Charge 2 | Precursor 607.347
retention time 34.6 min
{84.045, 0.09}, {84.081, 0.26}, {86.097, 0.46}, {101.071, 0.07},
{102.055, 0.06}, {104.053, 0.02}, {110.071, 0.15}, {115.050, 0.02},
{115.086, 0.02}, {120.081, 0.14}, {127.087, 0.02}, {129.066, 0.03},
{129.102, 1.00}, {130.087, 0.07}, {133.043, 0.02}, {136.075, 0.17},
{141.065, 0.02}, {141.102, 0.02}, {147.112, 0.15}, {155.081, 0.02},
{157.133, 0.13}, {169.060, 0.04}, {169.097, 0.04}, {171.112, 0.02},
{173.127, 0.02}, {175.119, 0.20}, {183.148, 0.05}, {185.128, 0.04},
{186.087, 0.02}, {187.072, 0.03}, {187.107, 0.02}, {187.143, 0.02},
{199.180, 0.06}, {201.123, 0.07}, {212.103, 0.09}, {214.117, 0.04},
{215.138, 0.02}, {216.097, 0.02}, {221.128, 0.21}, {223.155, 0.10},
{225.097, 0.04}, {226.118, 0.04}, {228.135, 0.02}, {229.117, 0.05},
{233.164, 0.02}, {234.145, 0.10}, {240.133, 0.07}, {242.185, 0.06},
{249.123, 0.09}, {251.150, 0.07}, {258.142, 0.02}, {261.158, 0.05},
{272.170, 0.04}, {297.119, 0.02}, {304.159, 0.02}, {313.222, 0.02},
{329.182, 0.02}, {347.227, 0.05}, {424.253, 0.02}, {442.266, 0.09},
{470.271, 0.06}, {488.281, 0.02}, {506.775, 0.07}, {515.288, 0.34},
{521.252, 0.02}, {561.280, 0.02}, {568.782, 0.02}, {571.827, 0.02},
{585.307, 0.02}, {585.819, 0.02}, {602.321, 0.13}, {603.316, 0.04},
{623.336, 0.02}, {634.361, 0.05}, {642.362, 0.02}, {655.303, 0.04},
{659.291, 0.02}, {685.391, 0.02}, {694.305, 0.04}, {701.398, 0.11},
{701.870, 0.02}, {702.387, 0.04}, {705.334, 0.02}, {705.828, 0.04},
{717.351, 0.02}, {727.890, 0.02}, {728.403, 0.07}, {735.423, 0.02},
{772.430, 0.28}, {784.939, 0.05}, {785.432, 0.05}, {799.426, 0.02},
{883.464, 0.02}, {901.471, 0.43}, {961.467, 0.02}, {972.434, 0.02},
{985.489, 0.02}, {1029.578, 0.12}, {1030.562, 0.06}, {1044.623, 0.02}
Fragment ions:
* 84.05 = imm E-H2O
* 84.08 = imm K-NH3
* 86.10 = imm L/I
* 102.06 = imm E
* 157.13 = a2
* 175.12 = y1
* 185.13 = b2
* 304.16 = y2
* 313.22 = b3
* 329.18 = internal-KEA
* 424.25 = b4-H2O
* 442.27 = b4
* 470.27 = y4-H2O
* 488.28 = y4
* 506.78 = y9-NH3^2
* 515.29 = y9^2
* 571.83 = y10^2
* 602.32 = y5
* 701.40 = y6
* 772.43 = y7
* 883.46 = y8-H2O
* 901.47 = y8
* 1029.58 = y9
Proposed peptide: ALKEAVNALER, 99%
Chemical formula: C52H92N16O17 | Theoretical neutral mass: 1212.6826 Da | Bond coverage: 9 of 10 | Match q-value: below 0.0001 | Protein match: Protein Mo25 (100122951, A0A7M7HEY4) | Species: Nasonia vitripennis | Measured neutral mass: 1212.679 Da | Residues whose order the peaks leave open: A8-L9

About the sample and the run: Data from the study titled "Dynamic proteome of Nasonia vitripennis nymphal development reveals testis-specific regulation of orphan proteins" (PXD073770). The biological material was derived from Nasonia vitripennis. The protease used was trypsin. These spectra were measured on Q Exactive HF.